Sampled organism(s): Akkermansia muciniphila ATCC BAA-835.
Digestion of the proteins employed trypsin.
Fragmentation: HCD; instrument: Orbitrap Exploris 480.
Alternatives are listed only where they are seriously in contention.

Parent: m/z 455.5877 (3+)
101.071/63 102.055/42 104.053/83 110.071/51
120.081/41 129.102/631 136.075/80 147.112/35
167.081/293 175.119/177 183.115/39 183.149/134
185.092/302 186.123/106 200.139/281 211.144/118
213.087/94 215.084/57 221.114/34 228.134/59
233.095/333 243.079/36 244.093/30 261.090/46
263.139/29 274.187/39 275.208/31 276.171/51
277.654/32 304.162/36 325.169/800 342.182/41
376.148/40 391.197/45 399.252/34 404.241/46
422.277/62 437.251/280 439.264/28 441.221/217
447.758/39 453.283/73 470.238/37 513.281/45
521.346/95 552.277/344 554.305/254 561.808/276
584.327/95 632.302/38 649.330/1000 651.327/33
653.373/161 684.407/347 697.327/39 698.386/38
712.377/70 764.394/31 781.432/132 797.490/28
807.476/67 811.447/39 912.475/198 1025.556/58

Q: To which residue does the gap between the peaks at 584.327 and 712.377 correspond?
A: Taking the difference yields 128.050, in agreement with glutamine (Q), residue mass 128.059.

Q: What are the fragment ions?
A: 175.119 y1, 304.162 y2, 441.221 y3, 221.114 y3++, 554.305 y4, 277.654 y4++, 653.373 y5, 781.432 y6, 912.475 y7, 1025.556 y8, 513.281 y8++, 561.808 y9++, 453.283 b5, 584.327 b6, 712.377 b7, 811.447 b8, 342.182 PLM internal, 101.071 imm. Q, 102.055 imm. E, 104.053 imm. M, 110.071 imm. H

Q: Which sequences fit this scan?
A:
- GGKPLMQVLHER (0.99)
Apparently also in the isolation window: NLYVFKK (2+), giving 147.112 y1, 228.134 b2, 275.208 y2, 391.197 b3, 422.277 y3, 521.346 y4, 684.407 y5, 797.490 y6